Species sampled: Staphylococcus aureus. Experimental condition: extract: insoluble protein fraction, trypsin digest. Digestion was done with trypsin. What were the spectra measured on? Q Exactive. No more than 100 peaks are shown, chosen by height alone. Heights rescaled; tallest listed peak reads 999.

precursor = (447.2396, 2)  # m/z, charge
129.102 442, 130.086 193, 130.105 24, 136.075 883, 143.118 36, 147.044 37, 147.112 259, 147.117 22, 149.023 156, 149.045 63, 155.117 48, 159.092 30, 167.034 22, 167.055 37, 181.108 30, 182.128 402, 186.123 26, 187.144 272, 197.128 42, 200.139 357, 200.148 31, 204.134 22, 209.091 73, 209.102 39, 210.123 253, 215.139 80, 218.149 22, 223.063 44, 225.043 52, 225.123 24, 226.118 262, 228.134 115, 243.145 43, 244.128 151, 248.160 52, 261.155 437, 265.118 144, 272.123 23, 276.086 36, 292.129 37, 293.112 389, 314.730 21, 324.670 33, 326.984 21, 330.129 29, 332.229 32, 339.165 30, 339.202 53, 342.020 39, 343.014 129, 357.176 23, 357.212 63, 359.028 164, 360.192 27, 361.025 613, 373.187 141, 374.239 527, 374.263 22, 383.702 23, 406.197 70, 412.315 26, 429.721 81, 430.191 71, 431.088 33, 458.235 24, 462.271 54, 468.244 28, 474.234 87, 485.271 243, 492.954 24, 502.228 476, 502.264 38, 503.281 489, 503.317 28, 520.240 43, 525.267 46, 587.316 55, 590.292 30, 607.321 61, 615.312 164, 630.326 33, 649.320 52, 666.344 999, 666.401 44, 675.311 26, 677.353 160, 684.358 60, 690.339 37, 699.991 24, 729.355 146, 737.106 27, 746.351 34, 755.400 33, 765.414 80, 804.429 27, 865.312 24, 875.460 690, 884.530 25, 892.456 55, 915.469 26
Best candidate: QVYELNK
Conf.: 99%
PTMs: none; Formula: C40H64N10O13; Precursor mass error: -0.9 ppm; Backbone bonds with an ion: 6 of 6; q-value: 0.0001; Source protein: Iron-regulated surface determinant protein B (isdB, Q99UX5); Residues: 291-297; Protein's organism: Staphylococcus aureus; Observed mass: 892.465 Da
Annotated peaks:
* 666.344 = y5
* 136.075 = immonium Y
* 374.239 = y3
* 503.281 = y4
* 502.228 = b4-H2O
* 129.102 = y1-H2O
* 261.155 = y2
* 293.112 = internal-YE
* 200.139 = a2
* 147.112 = y1
* 210.123 = b2-H2O
* 485.271 = y4-H2O
* 130.086 = y1-NH3
* 615.312 = b5-H2O
* 244.128 = y2-NH3
* 729.355 = b6-H2O
* 265.118 = internal-YE-CO
* 373.187 = b3-H2O
* 228.134 = b2
* 765.414 = y6
* 406.197 = internal-YEL
* 357.212 = y3-NH3
* 649.320 = y5-NH3
* 243.145 = y2-H2O
* 520.240 = b4
* 324.670 = y5-H2O^2
* 339.165 = internal-ELN-H2O
* 130.105 = y1-H2O 13C
* 357.176 = internal-ELN